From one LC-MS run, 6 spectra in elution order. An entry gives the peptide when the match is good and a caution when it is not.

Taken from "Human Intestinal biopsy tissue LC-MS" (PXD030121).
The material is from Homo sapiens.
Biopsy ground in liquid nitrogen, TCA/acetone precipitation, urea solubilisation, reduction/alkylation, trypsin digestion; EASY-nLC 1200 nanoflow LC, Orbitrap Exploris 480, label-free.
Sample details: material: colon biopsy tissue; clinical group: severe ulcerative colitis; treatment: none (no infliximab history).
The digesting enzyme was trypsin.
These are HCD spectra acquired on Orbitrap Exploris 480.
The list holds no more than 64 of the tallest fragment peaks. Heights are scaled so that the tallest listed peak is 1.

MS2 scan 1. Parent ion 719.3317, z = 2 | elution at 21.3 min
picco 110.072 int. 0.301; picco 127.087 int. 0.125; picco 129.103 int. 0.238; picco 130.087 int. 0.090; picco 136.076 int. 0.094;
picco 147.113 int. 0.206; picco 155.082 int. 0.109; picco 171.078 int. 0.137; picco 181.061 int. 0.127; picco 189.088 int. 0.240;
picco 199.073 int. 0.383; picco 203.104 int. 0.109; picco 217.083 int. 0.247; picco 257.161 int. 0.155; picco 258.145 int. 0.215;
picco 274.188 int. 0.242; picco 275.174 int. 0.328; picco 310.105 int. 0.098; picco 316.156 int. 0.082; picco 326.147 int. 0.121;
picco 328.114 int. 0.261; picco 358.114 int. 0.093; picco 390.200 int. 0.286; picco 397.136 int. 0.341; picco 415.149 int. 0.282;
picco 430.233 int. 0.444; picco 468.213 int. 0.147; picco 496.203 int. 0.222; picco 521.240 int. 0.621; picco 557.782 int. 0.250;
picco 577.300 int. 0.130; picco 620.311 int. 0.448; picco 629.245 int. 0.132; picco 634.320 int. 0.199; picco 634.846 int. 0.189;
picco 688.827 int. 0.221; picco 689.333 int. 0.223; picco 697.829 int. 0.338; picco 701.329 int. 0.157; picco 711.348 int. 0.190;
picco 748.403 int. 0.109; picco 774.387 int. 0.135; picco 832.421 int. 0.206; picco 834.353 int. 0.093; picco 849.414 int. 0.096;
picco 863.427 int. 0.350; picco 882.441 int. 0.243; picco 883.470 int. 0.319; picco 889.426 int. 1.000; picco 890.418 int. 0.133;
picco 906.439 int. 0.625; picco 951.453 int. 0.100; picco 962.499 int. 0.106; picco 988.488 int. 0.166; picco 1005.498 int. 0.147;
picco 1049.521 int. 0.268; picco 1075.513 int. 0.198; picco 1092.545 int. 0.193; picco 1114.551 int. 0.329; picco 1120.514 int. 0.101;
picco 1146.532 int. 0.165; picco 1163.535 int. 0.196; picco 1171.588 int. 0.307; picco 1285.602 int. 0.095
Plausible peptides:
- ESESVDK[Carbamyl]VMDQK (0.90)
Fragment matches: 129.10 = y1-H2O; 130.09 = y1-NH3; 147.11 = y1; 189.09 = a2; 199.07 = b2-H2O; 217.08 = b2; 257.16 = y2-H2O; 258.15 = y2-NH3; 275.17 = y2; 328.11 = b3-H2O; 390.20 = y3; 415.15 = b4-H2O; 521.24 = y4; 620.31 = y5; 629.25 = b6-H2O; 774.39 = y6-NH3; 889.43 = y7-NH3; 906.44 = y7; 988.49 = y8-NH3; 1005.50 = y8; 1075.51 = y9-NH3; 1092.55 = y9

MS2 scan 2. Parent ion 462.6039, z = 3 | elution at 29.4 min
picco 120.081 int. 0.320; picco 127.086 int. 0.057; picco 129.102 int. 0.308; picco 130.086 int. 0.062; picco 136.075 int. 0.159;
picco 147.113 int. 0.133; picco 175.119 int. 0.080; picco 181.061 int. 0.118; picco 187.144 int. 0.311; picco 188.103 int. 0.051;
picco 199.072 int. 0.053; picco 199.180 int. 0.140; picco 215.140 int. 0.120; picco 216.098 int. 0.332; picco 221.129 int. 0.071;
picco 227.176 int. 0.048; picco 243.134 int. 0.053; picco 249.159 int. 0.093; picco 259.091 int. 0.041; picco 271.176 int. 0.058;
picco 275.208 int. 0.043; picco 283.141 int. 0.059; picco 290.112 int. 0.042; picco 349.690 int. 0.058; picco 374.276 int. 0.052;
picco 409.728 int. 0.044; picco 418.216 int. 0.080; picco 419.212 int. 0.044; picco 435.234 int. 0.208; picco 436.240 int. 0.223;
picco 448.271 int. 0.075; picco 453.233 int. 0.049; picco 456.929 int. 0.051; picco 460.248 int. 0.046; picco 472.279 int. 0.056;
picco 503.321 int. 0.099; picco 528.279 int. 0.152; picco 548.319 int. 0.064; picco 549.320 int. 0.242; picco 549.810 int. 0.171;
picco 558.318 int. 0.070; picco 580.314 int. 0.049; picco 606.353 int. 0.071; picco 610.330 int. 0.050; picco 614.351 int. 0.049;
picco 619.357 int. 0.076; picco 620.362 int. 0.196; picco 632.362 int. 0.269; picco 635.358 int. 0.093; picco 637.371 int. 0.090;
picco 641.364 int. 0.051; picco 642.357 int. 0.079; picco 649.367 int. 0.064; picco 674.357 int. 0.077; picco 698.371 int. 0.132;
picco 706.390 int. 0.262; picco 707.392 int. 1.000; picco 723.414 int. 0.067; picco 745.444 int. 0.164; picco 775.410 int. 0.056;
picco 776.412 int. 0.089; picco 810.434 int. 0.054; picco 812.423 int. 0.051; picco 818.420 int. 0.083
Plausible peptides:
- VK[Carbamyl]QELLEEVKK (0.45)
- [Carbamyl]-VKQELLEEVKK (0.40)
Fragment matches (first sequence): 127.09 = b2-H2O²⁺; 129.10 = y1-H2O; 130.09 = y1-NH3; 147.11 = y1; 271.18 = b2; 275.21 = y2; 374.28 = y3; 456.93 = precursor-NH3³⁺; 503.32 = y4; 528.28 = b4; 549.32 = y9-H2O²⁺; 549.81 = y9-NH3²⁺; 558.32 = y9²⁺; 614.35 = y5-H2O; 632.36 = y5; 635.36 = y10-NH3²⁺; 641.36 = b5; 745.44 = y6

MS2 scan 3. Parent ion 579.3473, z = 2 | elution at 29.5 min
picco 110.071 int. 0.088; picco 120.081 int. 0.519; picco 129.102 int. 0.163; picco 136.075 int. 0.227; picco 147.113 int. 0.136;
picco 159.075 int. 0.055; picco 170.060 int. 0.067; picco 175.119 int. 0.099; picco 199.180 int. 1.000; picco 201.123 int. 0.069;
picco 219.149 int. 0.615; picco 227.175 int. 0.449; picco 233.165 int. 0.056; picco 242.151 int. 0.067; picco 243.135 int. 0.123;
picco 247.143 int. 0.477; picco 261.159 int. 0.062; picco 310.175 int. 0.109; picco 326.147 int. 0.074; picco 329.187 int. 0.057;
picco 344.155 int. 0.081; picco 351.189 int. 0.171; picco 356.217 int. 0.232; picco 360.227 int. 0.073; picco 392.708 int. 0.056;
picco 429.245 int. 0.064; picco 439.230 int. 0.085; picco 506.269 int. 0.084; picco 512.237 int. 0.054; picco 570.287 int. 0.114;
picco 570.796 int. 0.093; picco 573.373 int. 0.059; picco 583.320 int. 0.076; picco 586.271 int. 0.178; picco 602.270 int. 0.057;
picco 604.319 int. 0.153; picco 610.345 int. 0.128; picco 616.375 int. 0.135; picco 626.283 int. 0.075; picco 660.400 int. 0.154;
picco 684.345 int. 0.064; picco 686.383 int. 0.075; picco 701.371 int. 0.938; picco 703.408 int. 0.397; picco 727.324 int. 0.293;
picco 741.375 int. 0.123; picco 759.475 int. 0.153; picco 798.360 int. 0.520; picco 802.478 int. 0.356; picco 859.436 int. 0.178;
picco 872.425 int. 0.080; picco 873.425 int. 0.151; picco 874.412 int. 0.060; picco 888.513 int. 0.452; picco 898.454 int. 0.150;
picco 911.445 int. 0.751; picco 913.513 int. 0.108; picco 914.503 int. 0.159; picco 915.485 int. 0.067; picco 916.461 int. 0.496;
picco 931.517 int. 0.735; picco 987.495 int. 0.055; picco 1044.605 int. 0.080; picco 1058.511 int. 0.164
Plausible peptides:
- IIEVSGQK[Carbamyl]IK (0.90)
Fragment matches: 129.10 = y1-H2O; 147.11 = y1; 199.18 = a2; 227.18 = b2; 356.22 = b3; 616.38 = y5; 686.38 = y6-NH3; 703.41 = y6; 802.48 = y7; 913.51 = y8-H2O; 914.50 = y8-NH3; 931.52 = y8; 1044.61 = y9

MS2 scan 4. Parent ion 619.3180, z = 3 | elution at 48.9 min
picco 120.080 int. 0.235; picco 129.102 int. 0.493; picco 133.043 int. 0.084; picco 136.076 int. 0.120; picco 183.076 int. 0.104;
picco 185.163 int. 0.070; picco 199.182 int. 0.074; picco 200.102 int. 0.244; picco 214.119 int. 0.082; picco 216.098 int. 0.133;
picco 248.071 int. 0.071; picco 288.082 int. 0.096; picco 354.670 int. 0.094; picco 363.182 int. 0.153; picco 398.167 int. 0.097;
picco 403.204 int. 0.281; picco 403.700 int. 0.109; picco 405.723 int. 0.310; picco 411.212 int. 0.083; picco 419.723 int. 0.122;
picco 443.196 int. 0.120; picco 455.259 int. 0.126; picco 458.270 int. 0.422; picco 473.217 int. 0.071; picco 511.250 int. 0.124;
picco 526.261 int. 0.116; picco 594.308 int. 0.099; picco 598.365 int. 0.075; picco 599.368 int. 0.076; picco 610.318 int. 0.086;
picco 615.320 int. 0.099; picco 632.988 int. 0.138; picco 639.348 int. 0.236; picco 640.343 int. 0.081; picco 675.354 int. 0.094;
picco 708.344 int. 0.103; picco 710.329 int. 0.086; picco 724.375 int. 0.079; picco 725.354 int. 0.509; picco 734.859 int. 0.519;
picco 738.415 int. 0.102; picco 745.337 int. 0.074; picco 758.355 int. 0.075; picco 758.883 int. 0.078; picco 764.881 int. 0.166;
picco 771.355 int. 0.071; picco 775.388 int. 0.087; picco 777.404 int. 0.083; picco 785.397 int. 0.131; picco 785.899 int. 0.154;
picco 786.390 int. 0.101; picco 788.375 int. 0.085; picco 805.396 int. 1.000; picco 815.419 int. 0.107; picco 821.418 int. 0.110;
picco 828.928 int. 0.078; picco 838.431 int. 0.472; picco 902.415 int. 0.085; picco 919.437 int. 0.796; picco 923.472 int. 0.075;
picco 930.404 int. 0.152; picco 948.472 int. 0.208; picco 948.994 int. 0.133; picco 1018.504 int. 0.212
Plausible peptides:
- AQKPN[Deamidated]GQLVNPNNFWK (0.95)
Fragment matches: 120.08 = Imm-F; 129.10 = y1-H2O; 183.08 = b2-NH3; 200.10 = b2; 214.12 = internal-VN; 354.67 = y5²⁺; 363.18 = b7²⁺; 398.17 = internal-PN[Deamidated]GQ; 403.20 = y6²⁺; 411.21 = b8-NH3²⁺; 419.72 = b8²⁺; 455.26 = internal-QLVN; 511.25 = internal-PN[Deamidated]GQL; 594.31 = y4; 610.32 = internal-PN[Deamidated]GQLV; 708.34 = y5; 725.35 = b7; 764.88 = y13²⁺; 788.38 = y6-NH3; 805.40 = y6; 821.42 = b8-NH3; 828.93 = y14²⁺; 838.43 = b8; 902.42 = y7-NH3; 919.44 = y7; 1018.50 = y8

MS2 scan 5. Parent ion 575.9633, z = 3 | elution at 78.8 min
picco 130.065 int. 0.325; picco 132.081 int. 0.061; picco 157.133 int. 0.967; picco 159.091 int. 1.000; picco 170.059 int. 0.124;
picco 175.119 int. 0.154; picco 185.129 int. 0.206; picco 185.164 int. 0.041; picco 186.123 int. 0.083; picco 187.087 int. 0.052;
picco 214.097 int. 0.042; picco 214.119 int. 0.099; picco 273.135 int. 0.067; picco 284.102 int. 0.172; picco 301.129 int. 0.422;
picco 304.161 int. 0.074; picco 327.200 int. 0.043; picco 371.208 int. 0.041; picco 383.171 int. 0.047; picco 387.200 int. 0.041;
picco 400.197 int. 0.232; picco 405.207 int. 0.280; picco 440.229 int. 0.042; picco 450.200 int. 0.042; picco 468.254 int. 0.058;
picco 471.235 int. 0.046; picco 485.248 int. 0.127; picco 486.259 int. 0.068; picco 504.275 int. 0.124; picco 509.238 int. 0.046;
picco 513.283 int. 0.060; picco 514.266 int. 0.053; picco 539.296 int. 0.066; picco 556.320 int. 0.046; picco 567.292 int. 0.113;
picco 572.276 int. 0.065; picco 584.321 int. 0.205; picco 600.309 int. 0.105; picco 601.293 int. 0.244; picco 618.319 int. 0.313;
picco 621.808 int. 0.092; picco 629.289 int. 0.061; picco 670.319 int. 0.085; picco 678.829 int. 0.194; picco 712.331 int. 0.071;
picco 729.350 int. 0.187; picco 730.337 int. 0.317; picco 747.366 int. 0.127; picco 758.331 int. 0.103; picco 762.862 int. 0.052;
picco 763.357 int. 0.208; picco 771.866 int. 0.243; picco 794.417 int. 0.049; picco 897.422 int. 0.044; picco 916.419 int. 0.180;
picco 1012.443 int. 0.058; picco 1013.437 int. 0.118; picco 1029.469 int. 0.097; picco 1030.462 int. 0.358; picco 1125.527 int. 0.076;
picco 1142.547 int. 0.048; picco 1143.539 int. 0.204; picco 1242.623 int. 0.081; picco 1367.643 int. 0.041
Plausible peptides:
- AIWNVINWE[Dehydrated]NVTER (0.70)
Fragment matches: 157.13 = a2; 159.09 = Imm-W; 175.12 = y1; 185.13 = b2; 186.12 = internal-NV-CO; 214.12 = internal-NV; 273.14 = internal-WN-CO; 301.13 = internal-WN; 304.16 = y2; 327.20 = internal-NVI; 371.21 = b3; 387.20 = y3-H2O; 400.20 = internal-WNV; 405.21 = y3; 485.25 = b4; 486.26 = y4-H2O; 504.28 = y4; 513.28 = internal-IWNV; 556.32 = a5; 567.29 = b5-NH3; 584.32 = b5; 600.31 = y5-H2O; 601.29 = y5-NH3; 618.32 = y5; 712.33 = y6-NH3; 729.35 = y6; 762.86 = y12-NH3²⁺; 794.42 = b7-NH3; 897.42 = y7-H2O; 1012.44 = y8-NH3; 1029.47 = y8; 1125.53 = y9-NH3; 1142.55 = y9

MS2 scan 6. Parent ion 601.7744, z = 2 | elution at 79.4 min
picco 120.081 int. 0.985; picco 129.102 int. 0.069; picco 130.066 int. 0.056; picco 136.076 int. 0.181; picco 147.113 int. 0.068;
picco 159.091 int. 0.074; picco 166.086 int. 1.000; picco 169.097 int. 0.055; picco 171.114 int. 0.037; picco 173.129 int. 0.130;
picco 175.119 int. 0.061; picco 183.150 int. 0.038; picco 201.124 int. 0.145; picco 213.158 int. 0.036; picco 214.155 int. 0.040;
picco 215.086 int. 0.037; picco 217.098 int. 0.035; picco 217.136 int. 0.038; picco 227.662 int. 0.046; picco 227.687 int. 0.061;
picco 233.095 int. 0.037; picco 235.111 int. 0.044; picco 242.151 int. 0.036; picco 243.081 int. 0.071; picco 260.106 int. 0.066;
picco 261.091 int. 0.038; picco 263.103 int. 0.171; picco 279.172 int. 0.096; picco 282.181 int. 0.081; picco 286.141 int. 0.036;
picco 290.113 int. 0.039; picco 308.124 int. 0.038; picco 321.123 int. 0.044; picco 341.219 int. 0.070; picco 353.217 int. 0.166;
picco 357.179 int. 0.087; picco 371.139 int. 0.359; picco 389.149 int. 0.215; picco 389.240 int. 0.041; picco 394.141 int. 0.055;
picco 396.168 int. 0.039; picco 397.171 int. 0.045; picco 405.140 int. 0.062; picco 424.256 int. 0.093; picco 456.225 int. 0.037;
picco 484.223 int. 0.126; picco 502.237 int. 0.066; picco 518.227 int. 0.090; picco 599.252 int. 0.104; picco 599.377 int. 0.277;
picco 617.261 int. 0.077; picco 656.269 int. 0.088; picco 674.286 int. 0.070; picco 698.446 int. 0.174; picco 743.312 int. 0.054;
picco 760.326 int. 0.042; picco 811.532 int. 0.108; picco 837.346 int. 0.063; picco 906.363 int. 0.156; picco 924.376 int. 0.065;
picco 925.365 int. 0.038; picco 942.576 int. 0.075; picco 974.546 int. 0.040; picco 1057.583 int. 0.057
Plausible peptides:
- EMQLDGYSIF (0.99)
Fragment matches: 120.08 = Imm-F; 136.08 = Imm-Y; 166.09 = y1; 173.13 = internal-SI-CO; 201.12 = internal-SI; 214.16 = internal-QL-CO; 233.10 = a2; 242.15 = internal-QL; 243.08 = b2-H2O; 260.11 = internal-MQ; 261.09 = b2; 279.17 = y2; 286.14 = internal-LDG; 290.11 = internal-GYS-H2O; 308.12 = internal-GYS; 357.18 = internal-QLD; 371.14 = b3-H2O; 389.15 = b3; 484.22 = b4-H2O; 502.24 = b4; 599.25 = b5-H2O; 617.26 = b5; 656.27 = b6-H2O; 674.29 = b6; 837.35 = b7; 906.36 = b8-H2O; 924.38 = b8